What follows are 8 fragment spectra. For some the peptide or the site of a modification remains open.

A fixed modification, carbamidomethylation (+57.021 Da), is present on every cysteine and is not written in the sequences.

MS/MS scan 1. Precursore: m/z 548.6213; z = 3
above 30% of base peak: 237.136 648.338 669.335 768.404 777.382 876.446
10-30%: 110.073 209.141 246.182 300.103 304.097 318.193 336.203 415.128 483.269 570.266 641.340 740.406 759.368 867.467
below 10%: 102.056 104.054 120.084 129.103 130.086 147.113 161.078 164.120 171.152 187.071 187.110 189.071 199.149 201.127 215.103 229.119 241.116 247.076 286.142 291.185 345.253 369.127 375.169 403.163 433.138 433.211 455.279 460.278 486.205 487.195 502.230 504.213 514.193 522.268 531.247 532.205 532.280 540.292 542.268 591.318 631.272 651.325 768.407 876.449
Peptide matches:
1) HVVFGEVVEGMDVVK: confident, 99%
Mods: none; Elemental formula: C74H118N18O22S; Mass error: +1.9 ppm; Explained intensity: 79%; Bonds covered: 13 of 14; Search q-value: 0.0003; Order taken from the database: H1-V2
Matched peaks: 102.06 = imm. E, 104.05 = imm. M, 110.07 = imm. H, 129.10 = y1-18, 130.09 = y1-17, 147.11 = y1, 187.07 = GE internal, 187.11 = DV-28 internal, 189.07 = GM internal, 209.14 = a2, 215.10 = DV internal, 229.12 = EV internal, 237.14 = b2, 246.18 = y2, 247.08 = MD internal, 286.14 = GEV internal, 304.10 = GMD internal, 318.19 = b3-18, 336.20 = b3, 345.25 = y3, 403.16 = GMDV internal, 433.14 = EGMD internal, 433.21 = VFGE internal, 455.28 = a4, 460.28 = y4, 483.27 = b4, 540.29 = b5, 591.32 = y5, 641.34 = a6, 648.34 = y6, 651.33 = b6-18, 669.34 = b6, 740.41 = a7, 759.37 = y7-18, 768.40 = b7, 777.38 = y7, 867.47 = b8, 876.45 = y8

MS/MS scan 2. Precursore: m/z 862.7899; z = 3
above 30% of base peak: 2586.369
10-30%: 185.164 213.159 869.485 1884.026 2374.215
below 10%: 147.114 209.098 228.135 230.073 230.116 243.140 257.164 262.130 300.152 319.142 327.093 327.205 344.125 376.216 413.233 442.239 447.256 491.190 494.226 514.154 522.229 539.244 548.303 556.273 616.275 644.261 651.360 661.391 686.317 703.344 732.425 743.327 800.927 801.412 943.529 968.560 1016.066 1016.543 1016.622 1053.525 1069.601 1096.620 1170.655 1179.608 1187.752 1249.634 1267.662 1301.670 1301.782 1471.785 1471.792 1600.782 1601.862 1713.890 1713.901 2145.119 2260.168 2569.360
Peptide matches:
1) VINDNFGIIEGLMTTVHAITATQK: confident, 99%
Mods: none; Elemental formula: C114H188N30O36S; Mass error: -1.7 ppm; Explained intensity: 79%; Bonds covered: 19 of 23; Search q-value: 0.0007; Order taken from the database: V1-I2, G7-I8, G11-L12, T22-Q23
Matched peaks: 147.11 = y1, 185.16 = a2, 213.16 = b2, 228.14 = IN internal, 230.12 = TQ internal, 257.16 = y2-18, 319.14 = NFG internal, 327.21 = b3, 376.22 = y3, 447.26 = y4, 491.19 = NDNF internal, 539.24 = b5-17, 548.30 = y5, 556.27 = b5, 651.36 = y12^2, 661.39 = y6, 686.32 = b6-17, 703.34 = b6, 732.43 = y7, 743.33 = b7-17, 800.93 = y15^2, 869.49 = y8, 968.56 = y9, 1016.07 = y19^2, 1069.60 = y10, 1170.66 = y11, 1267.66 = b12-18, 1301.67 = y12, 1471.79 = y14, 1600.78 = b15-18, 1713.90 = y16, 1884.03 = y18, 2145.12 = y20, 2260.17 = y21, 2374.22 = y22, 2586.37 = precursor

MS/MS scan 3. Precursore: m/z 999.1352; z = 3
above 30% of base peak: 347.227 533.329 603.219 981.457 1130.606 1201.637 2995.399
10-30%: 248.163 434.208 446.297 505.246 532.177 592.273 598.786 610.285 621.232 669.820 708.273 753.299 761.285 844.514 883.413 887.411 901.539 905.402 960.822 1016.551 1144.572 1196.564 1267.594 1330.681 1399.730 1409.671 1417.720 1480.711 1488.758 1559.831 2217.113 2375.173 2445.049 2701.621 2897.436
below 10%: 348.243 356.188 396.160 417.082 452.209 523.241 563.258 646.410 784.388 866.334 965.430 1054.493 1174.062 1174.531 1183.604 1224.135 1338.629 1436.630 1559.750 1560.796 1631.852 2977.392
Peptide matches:
1) (+42.01)-AAS(+79.97)PTASASGSAAAAAAAASEANDGPTLSVVTK: fairly confident, 95%
Mods: acetylation on the N-terminus and phosphorylation on S3; Elemental formula: C120H200N35O52P; Mass error: +0.6 ppm; Explained intensity: 67%; Bonds covered: 18 of 32; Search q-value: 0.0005; Order taken from the database: A1-A6, G10-A17, P26-T27, T32-K33
Matched peaks: 248.16 = y2, 347.23 = y3, 446.30 = y4, 452.21 = b5-98, 523.24 = b6-98, 532.18 = b5-18, 533.33 = y5, 603.22 = b6-18, 610.29 = b7-98, 621.23 = b6, 646.41 = y6, 708.27 = b7, 761.29 = b8-18, 844.51 = y8, 866.33 = b9, 901.54 = y9, 1016.55 = y10, 1054.49 = b13-98, 1130.61 = y11, 1144.57 = y26^2, 1196.56 = b15-98, 1201.64 = y12, 1267.59 = b16-98, 1330.68 = y13, 1338.63 = b17-98, 1399.73 = y14-18, 1409.67 = b18-98, 1417.72 = y14, 1436.63 = b17, 1480.71 = b19-98, 1488.76 = y15, 2217.11 = y25, 2375.17 = y27, 2445.05 = b28-18, 2995.40 = precursor

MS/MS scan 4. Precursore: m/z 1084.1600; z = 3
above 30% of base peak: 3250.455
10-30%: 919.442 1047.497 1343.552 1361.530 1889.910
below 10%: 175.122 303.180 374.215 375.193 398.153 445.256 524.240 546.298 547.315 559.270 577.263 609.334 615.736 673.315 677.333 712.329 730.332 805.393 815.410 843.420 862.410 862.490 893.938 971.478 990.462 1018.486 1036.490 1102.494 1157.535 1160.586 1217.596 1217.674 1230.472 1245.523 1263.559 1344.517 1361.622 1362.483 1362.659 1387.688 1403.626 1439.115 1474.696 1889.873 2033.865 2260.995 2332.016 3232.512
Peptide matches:
1) ASS(+79.97)PPHGDAGGFSIPGSSSSGLGLGAGGQMTAAQR: leaning, 65%
2) AS(+79.97)SPPHGDAGGFSIPGSSSSGLGLGAGGQMTAAQR: doubtful, 20%
The site of the modification is ambiguous.
Matched peaks, assuming the first: 303.18 = y2, 374.22 = y3, 445.26 = y4, 546.30 = y5, 559.27 = b6-98, 615.74 = b13-18^2, 677.33 = y6, 805.39 = y7, 862.41 = y8, 919.44 = y9, 990.46 = y10, 1047.50 = y11, 1102.49 = b24^2, 1160.59 = y12, 1217.60 = y13, 1230.47 = b13-18, 1263.56 = b14-98, 1343.55 = b14-18, 1361.53 = b14, 1387.69 = y15, 1403.63 = b31^2, 1439.12 = b32^2, 1889.91 = y21, 2033.87 = b22, 2261.00 = b25, 2332.02 = b26, 3250.46 = precursor

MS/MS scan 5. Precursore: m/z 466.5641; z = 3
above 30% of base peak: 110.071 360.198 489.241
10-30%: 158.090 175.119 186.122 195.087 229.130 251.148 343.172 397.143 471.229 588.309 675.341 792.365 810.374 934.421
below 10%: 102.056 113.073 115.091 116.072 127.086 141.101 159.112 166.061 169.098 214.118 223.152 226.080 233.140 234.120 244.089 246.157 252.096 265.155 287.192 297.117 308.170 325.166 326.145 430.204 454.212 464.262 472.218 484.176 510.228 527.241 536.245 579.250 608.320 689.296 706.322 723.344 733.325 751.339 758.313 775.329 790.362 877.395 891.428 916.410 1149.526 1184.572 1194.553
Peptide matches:
1) NVIHGSDSVENAR: confident, 99%
Mods: none; Elemental formula: C56H92N20O22; Mass error: +0.7 ppm; Explained intensity: 78%; Bonds covered: 11 of 12; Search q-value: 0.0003; Order taken from the database: N1-V2
Matched peaks: 102.06 = imm. E, 110.07 = imm. H, 158.09 = y1-17, 175.12 = y1, 186.12 = a2, 195.09 = HG internal, 214.12 = b2, 229.13 = y2-17, 246.16 = y2, 251.15 = IH internal, 308.17 = IHG internal, 343.17 = y3-17, 360.20 = y3, 397.14 = HGSD internal, 430.20 = y8-18^2, 464.26 = b4, 471.23 = y4-18, 472.22 = y4-17, 489.24 = y4, 527.24 = y10-18^2, 536.25 = y10^2, 588.31 = y5, 608.32 = b6, 675.34 = y6, 706.32 = b7-17, 723.34 = b7, 790.36 = y7, 792.37 = b8-18, 810.37 = b8, 877.40 = y8, 891.43 = b9-18, 916.41 = y9-18, 934.42 = y9, 1184.57 = y11

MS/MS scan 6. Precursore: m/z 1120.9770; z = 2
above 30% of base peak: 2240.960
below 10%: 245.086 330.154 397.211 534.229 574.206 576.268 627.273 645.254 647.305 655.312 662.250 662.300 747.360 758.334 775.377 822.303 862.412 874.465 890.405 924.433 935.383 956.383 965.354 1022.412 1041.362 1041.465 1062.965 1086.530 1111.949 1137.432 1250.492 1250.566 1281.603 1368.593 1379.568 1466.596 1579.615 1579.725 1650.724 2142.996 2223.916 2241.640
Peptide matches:
1) QAFDEAISELDSLS(+79.97)EESYK: leaning, 80%
2) QAFDEAISELDSLSEES(+79.97)YK: doubtful, 5%
The site of the modification is ambiguous.
Matched peaks, assuming the first: 397.21 = y3, 645.25 = b6-17, 758.33 = b7-17, 775.38 = b7, 822.30 = y6, 924.43 = y8-98, 935.38 = y7, 1022.41 = y8, 1086.53 = b10-18, 1137.43 = y9, 1281.60 = y11-98, 1379.57 = y11, 1466.60 = y12, 1650.72 = y14, 2240.96 = precursor

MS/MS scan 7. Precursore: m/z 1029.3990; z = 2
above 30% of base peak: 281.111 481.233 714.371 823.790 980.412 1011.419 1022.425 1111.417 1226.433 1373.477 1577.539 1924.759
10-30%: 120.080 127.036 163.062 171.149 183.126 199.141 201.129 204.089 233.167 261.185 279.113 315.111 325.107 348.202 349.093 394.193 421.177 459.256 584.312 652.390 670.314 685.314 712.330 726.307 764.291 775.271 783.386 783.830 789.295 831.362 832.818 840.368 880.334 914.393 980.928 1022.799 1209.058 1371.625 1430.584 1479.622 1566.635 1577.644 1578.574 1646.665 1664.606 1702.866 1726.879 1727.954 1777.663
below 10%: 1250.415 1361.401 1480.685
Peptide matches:
1) VVEKEES(+79.97)DDDM(+15.99)GFSLFD: confident, 99%
Mods: phosphorylation on S7 and oxidation on M11; Elemental formula: C84H125N18O38PS; Mass error: -1.3 ppm; Explained intensity: 51%; Bonds covered: 9 of 16; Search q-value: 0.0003; Order taken from the database: E3-E6, S7-D9, G12-F13
Matched peaks: 120.08 = imm. F, 171.15 = a2, 199.14 = b2, 281.11 = y2, 394.19 = y3, 481.23 = y4, 685.31 = y6, 714.37 = b6, 783.39 = b7-98, 783.83 = b14-98^2, 789.30 = b13^2, 823.79 = b14-18^2, 832.82 = b14^2, 840.37 = b15-98^2, 880.33 = b15-18^2, 980.41 = precursor-98^2, 1111.42 = b9, 1226.43 = b10, 1373.48 = b11, 1479.62 = b13-98, 1566.64 = b14-98, 1664.61 = b14, 1777.66 = b15, 1924.76 = b16

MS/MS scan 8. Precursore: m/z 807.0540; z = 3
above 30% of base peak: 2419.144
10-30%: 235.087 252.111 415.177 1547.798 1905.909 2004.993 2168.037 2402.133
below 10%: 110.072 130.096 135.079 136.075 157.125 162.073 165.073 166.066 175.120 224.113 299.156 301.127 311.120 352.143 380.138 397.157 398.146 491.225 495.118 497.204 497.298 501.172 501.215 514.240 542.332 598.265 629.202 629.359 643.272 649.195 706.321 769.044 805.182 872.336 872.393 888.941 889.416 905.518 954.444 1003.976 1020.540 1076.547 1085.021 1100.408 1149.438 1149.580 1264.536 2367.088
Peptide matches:
1) NHYVEGGDAGNREDYINQLVR: fairly confident, 90%
Mods: none; Elemental formula: C102H155N33O36; Mass error: +3.7 ppm; Explained intensity: 77%; Bonds covered: 9 of 20; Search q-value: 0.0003; Order taken from the database: N1-H2, G6-D8, A9-R12, Y15-V20
Matched peaks: 110.07 = imm. H, 136.08 = imm. Y, 175.12 = y1, 224.11 = a2, 235.09 = b2-17, 252.11 = b2, 301.13 = HY internal, 397.16 = b3-18, 398.15 = b3-17, 415.18 = b3, 514.24 = b4, 643.27 = b5, 872.34 = b8, 888.94 = y16^2, 905.52 = y7, 1020.54 = y8, 1149.58 = y9, 1547.80 = y13, 1905.91 = y17, 2004.99 = y18, 2168.04 = y19, 2419.14 = precursor

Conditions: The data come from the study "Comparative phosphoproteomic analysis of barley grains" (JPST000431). The study asks how abscisic acid signalling through protein phosphorylation changes during after-ripening, when barley seed dormancy is lost. Phosphoproteomes of embryos from barley grains were compared. Protease for the digest: trypsin. The peptides were measured on TripleTOF 5600.